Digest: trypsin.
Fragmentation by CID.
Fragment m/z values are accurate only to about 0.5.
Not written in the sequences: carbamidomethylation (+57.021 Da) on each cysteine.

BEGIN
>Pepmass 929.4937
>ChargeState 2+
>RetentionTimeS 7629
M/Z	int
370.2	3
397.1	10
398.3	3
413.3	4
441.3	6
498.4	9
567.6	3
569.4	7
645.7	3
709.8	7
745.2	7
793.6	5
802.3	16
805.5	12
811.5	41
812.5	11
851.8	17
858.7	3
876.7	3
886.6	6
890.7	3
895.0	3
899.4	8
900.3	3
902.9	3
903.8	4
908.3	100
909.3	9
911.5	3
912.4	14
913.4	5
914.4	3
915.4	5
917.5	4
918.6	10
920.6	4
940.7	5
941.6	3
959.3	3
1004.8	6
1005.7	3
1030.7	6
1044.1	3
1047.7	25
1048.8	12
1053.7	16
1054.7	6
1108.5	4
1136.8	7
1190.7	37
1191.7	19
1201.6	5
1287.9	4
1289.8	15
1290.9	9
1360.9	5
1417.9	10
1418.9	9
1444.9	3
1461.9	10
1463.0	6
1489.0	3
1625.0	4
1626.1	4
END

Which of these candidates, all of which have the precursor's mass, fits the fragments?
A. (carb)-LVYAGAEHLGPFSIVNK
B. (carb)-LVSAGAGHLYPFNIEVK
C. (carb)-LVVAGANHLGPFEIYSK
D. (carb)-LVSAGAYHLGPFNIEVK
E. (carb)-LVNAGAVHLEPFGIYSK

E fits best.

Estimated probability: 85%
Annotation: 811.5 (y(7)); 1190.7 (y(10)); 1047.7 (b(10)); 1191.7 (y(10)+i); 851.8 (y(16)^2); 802.3 (y(15)^2); 1053.7 (y(9)); 1289.8 (y(11)); 805.5 (b(8)); 1048.8 (b(10)+i); 812.5 (y(7)+i); 1461.9 (b(14)); 1417.9 (y(13)); 397.1 (y(3)); 918.6 (b(9)); 1290.9 (y(11)+i); 1418.9 (y(13)+i); 498.4 (b(5)); 745.2 (y(14)^2); 569.4 (b(6)); 1463.0 (b(14)+i); 1030.7 (b(10)-17); 441.3 (b(4)); 1054.7 (y(9)+i); 940.7 (y(8)); 1360.9 (y(12)); 1625.0 (b(15)); 920.6 (parent-18^2); 413.3 (a(4)); 1626.1 (b(15)+i); 370.2 (b(3)); 890.7 (a(9)); 1489.0 (y(14)); 567.6 (y(5)); 1444.9 (b(14)-17); 941.6 (y(8)+i)